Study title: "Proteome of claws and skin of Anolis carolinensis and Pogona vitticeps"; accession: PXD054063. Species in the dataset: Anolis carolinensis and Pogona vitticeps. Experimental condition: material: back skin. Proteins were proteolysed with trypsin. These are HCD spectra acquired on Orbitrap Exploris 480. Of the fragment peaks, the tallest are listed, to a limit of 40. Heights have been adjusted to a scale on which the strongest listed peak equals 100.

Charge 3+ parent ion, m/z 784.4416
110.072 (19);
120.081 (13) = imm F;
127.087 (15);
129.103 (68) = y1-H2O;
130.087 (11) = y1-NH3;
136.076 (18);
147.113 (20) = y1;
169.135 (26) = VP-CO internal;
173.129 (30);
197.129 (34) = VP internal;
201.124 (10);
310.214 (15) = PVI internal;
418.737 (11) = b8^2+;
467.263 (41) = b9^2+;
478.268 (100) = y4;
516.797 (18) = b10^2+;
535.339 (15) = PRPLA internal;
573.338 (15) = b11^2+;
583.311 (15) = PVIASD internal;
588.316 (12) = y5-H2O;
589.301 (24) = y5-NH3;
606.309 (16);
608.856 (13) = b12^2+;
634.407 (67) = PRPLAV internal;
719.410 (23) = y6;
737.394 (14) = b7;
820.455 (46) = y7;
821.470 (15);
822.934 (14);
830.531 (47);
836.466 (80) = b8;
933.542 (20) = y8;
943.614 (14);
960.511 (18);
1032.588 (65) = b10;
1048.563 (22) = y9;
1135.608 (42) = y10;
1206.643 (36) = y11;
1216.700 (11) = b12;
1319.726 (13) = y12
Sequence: SDPRPLAVPVIASDLTIQPSFK (0.99)
Monoisotopic mass: 2350.2896 Da | Precursor error: +5.7 ppm | Intensity explained: 81% | Bonds covered: 12 of 21 | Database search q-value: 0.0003 | Precursor neutral mass: 2350.303 Da | Residues whose order the peaks leave open: S1-A7, I17-Q18, P19-F21